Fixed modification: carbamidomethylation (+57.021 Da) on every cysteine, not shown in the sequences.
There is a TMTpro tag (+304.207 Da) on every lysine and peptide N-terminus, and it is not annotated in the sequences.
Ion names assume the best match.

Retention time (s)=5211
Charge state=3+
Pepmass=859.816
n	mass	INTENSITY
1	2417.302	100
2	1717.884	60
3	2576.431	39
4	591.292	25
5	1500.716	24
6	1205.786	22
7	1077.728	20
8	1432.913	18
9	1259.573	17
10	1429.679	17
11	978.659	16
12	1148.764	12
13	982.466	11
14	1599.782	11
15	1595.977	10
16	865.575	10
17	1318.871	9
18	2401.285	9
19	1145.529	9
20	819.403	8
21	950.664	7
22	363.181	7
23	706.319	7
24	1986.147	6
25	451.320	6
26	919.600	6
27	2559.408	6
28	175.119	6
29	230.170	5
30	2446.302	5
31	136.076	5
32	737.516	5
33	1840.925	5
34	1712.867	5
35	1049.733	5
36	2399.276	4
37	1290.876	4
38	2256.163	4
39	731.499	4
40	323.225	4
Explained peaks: {"175.12": "y1 +R", "363.18": "y3 +MG", "591.29": "y5 +VE", "706.32": "y6 +D", "819.40": "y7 +L", "982.47": "y8 +Y", "1145.53": "y9 +Y", "1259.57": "y10 +N", "1429.68": "y12 +GI", "1500.72": "y13 +A", "1599.78": "y14 +V", "1712.87": "y15 +L", "1840.93": "y16 +Q", "737.52": "b1 +K", "865.58": "b2 +Q", "978.66": "b3 +L", "1077.73": "b4 +V", "1148.76": "b5 +A", "1205.79": "b6 +G", "1318.87": "b7 +I", "1432.91": "b8 +N", "1595.98": "b9 +Y", "950.66": "a3", "1049.73": "a4", "1290.88": "a7", "136.08": "imm Y"}
Candidate peptides:
* KQLVAGINYYLDVEMGR | 0.99
Modified residues: only the fixed ones
Molecular formula: C104[13C]14H191N25[15N]4O32S
Share of listed intensity explained: 53%
Backbone bonds with an ion: 14 of 16
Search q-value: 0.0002
Species: Rattus norvegicus
Order taken from the database: V13-E14, M15-G16

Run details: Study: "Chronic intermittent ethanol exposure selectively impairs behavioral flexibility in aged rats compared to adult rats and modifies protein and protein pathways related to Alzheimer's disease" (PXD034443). The sample under study is from Rattus norvegicus. Sample conditions: material: hippocampus; time: aged (70 weeks old at start); tmt mix: ethanol gavage and water gavage rats; fraction: 16. The proteins underwent trypsin digestion. Note that the instrument was Q Exactive HF.